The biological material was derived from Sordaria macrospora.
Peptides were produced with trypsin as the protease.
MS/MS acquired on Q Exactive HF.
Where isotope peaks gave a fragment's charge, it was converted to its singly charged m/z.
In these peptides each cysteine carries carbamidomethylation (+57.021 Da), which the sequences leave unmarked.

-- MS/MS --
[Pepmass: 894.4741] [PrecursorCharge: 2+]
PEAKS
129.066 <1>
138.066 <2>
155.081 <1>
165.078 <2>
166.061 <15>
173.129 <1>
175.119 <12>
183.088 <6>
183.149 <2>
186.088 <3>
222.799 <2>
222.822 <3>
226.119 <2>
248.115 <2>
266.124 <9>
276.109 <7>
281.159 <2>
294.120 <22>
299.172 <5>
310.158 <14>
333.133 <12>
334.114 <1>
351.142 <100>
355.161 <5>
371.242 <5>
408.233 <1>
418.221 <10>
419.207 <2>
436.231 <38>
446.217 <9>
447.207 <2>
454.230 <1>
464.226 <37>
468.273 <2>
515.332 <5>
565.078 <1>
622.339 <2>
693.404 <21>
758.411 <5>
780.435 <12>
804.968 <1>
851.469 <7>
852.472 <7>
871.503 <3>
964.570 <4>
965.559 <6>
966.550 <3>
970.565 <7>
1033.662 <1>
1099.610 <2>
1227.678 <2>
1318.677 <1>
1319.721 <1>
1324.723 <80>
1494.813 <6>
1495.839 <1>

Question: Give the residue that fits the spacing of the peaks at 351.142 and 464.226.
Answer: Measured gap 113.084 versus residue mass 113.084: a match to leucine or isoleucine (L/I).

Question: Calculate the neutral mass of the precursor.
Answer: In daltons, 1786.934, from (m/z − 1.00728) × 2.

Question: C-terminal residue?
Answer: R, arginine.

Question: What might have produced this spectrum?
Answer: (+27.99)-HQGLPQEVLNENLLR
Probability correct: 0.90

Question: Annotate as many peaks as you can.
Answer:
a1: 138.066
b1: 166.061
y1: 175.119
int QG: 186.088
int PQ: 226.119
a2: 266.124
b2-H2O: 276.109
b2: 294.120
int QGL: 299.172
b3-H2O: 333.133
b3-NH3: 334.114
b3: 351.142
int PQE: 355.161
a4: 436.231
b4-H2O: 446.217
int PQEV: 454.230
b4: 464.226
y4: 515.332
y6: 758.411
y7: 871.503
y8: 970.565
y9: 1099.610
y10: 1227.678
y11: 1324.723

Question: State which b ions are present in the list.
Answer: b1, b2, b3 and b4.

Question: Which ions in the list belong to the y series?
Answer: y1, y4, y6, y7, y8, y9, y10 and y11.

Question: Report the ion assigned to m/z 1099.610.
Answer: The signal at m/z 1099.610 is annotated y9: the last 9 residues (EVLNENLLR), charge 1+.

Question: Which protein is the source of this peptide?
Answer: Alpha-S1-casein (CSN1S1, P02662, Bos taurus), residues 23 to 37.